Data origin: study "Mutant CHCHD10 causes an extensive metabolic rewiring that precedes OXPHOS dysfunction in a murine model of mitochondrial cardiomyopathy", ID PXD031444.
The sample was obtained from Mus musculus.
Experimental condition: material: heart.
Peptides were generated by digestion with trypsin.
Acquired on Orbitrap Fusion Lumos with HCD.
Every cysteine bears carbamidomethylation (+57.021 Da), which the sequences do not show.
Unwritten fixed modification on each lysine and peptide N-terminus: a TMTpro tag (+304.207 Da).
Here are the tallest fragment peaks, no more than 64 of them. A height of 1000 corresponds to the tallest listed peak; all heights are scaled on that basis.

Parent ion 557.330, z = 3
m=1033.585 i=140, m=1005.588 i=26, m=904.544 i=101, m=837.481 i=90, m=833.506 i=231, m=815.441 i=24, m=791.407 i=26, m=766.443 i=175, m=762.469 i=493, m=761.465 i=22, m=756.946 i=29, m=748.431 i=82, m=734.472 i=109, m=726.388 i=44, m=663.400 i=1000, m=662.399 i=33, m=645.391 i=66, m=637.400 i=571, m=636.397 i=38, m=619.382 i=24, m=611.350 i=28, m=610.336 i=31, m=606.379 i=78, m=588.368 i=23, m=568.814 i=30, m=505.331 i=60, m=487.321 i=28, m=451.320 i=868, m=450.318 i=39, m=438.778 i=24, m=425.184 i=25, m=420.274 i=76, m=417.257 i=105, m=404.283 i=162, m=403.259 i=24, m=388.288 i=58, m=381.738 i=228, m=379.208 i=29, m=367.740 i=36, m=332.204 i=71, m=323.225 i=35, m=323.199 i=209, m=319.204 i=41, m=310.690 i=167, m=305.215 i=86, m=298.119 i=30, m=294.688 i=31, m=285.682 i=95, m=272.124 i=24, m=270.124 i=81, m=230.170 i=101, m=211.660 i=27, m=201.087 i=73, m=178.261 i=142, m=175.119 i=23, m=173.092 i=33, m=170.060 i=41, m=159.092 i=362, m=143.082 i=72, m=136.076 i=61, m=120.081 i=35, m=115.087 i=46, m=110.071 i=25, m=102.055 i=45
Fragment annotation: 451.320 is y_1, 637.400 is y_2, 319.204 is y_2^2, 766.443 is y_3, 837.481 is y_4, 404.283 is b_1, 505.331 is b_2, 606.379 is b_3, 663.400 is b_4, 762.469 is b_5, 833.506 is b_6, 904.544 is b_7, 1033.585 is b_8, 310.690 is y_2-NH3^2, 748.431 is y_3-H2O, 487.321 is b_2-H2O, 588.368 is b_3-H2O, 645.391 is b_4-H2O, 734.472 is a_5, 1005.588 is a_8, 115.087 is internal AA-CO, 143.082 is internal AA, 173.092 is internal AE-CO, 201.087 is internal AE, 272.124 is internal AAE, 102.055 is Imm-E, 159.092 is Imm-W, 305.215 is whole tag
Rank 1: VTTGVAAEWK
Reliability: very high
Elemental formula: C64[13C]14H126N14[15N]4O21
Theoretical neutral mass: 1668.9696 Da
Explained intensity: 73%
Protein match: NADH-ubiquinone oxidoreductase 75 kDa subunit, mitochondrial (Ndufs1, Q91VD9)
Position in protein: 502-511
Order not fixed by the main ion series: none